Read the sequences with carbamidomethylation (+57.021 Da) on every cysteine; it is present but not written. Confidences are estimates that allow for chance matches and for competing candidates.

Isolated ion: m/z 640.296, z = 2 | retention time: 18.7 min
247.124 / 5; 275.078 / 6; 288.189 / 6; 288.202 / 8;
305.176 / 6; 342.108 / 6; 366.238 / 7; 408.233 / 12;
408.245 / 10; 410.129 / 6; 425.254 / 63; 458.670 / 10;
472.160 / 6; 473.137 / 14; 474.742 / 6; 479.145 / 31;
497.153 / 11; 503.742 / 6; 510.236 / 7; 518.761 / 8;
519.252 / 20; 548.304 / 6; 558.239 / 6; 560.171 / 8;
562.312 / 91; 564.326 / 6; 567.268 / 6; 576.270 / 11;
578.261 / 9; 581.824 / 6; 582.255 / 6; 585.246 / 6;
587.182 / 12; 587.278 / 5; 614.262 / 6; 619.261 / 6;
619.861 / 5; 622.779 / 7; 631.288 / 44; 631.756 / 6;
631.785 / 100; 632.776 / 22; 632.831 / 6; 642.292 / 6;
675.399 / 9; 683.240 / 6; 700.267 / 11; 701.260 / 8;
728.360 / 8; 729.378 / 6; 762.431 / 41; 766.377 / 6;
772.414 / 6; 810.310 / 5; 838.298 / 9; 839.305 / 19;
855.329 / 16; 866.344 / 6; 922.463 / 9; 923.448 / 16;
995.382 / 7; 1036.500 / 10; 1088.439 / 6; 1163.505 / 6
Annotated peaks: 275.078 is NC internal; 288.202 is y2; 408.233 is y3-NH3; 425.254 is y3; 510.236 is y8-NH3^2; 518.761 is y8^2; 562.312 is y4; 567.268 is y9-H2O^2; 576.270 is y9^2; 587.182 is b5-H2O; 631.288 is precursor-H2O^2; 631.785 is precursor-NH3^2; 675.399 is y5; 700.267 is b6-H2O; 701.260 is b6-NH3; 762.431 is y6; 838.298 is b7-NH3; 855.329 is b7; 922.463 is y7; 1036.500 is y8; 1088.439 is b9-NH3
Sequence: QDNCSLHHLR, 0.99
Mods: only the fixed ones; Molecular formula: C51H82N20O17S; Theoretical neutral mass: 1278.5888 Da; Intensity explained: 57%

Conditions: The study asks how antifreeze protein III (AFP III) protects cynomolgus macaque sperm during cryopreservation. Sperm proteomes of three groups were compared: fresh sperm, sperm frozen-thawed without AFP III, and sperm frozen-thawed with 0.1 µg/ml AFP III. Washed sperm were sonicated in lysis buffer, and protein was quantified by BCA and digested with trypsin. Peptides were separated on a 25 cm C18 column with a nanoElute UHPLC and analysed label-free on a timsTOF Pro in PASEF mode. The sample: organism: Macaca fascicularis; material: sperm. Protein cleavage by trypsin. Note that the instrument was timsTOF Pro.